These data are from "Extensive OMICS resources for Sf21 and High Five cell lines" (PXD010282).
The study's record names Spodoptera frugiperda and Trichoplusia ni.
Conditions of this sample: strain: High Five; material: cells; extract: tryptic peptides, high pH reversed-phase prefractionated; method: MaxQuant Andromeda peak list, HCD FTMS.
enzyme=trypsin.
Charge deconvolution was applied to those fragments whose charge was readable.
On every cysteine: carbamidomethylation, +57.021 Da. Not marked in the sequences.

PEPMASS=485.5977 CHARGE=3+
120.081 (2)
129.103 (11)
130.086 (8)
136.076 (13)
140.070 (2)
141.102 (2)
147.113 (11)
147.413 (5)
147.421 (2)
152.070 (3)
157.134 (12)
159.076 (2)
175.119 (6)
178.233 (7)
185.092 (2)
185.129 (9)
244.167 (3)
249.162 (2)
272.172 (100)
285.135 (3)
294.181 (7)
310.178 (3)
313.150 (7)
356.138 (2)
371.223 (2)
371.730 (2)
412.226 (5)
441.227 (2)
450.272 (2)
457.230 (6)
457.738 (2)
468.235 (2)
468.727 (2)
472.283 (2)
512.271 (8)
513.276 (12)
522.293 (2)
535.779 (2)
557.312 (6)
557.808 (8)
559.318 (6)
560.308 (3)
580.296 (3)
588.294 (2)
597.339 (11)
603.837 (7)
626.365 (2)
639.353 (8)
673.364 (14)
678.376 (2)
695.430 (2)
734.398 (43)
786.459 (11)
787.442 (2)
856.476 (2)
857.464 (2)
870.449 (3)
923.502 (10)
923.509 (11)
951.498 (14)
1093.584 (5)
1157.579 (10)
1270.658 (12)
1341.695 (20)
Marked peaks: y1 175.119, y4 472.283, y5 559.318, y6 673.364, y8 923.509, y9(2+) 535.779, y10 1157.579, y11 1270.658, y12 1341.695, b2 185.129, y10-CH4SO 1093.584, a2 157.134
Proposed peptide: LALSM[Oxidation]HLNSPTVR
Estimated confidence: 99%
Formula: C62H107N19O19S
Protein: UDP-glucose:glycoprotein glucosyltransferase (LOC113492729, A0A7E5VCZ8)
Location: 111-123
Taxon: Trichoplusia ni
Neutral mass: 1453.771 Da